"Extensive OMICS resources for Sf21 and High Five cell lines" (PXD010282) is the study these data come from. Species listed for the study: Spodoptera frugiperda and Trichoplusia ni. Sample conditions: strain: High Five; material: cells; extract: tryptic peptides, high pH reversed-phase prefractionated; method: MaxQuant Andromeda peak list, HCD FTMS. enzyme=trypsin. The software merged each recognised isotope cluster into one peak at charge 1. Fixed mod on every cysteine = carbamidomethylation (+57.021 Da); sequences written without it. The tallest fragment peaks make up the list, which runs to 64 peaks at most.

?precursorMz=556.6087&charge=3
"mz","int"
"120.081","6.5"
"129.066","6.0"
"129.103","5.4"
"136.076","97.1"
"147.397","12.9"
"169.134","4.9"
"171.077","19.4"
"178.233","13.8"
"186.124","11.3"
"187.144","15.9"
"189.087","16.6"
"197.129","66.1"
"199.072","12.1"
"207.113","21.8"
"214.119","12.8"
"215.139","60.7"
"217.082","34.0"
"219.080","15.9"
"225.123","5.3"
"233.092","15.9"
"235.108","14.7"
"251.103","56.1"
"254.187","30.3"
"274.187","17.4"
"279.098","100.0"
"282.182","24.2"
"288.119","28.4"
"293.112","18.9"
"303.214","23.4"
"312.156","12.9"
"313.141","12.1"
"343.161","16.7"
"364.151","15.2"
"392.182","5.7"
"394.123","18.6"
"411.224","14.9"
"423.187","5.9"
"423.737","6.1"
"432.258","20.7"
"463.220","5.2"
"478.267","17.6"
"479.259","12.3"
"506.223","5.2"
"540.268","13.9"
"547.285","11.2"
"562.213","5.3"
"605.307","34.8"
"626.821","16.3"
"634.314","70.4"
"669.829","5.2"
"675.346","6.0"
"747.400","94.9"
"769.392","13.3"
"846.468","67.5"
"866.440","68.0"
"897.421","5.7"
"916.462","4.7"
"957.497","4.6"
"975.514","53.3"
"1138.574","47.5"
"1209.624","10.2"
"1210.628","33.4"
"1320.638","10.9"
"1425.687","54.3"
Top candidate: EISEAYEVLSDERK
Confidence: 99%
PTMs: none
Identified fragments:
129.10 y1-H2O
136.08 Y immonium
189.09 internal SE-CO
199.07 internal SE-H2O
207.11 internal AY-CO
215.14 a2
217.08 internal SE
225.12 b2-H2O
235.11 internal AY
288.12 internal SEA
293.11 internal YE
303.21 y2
312.16 b3-H2O
364.15 internal EAY
392.18 internal YEV
423.74 y7²⁺
432.26 y3
463.22 internal AYEV
479.26 y8-H2O²⁺
547.29 y4
605.31 y10²⁺
634.31 y5
669.83 y11²⁺
747.40 y6
846.47 y7
957.50 y8-H2O
975.51 y8
1138.57 y9
1209.62 y10
1320.64 y11-H2O
1425.69 y12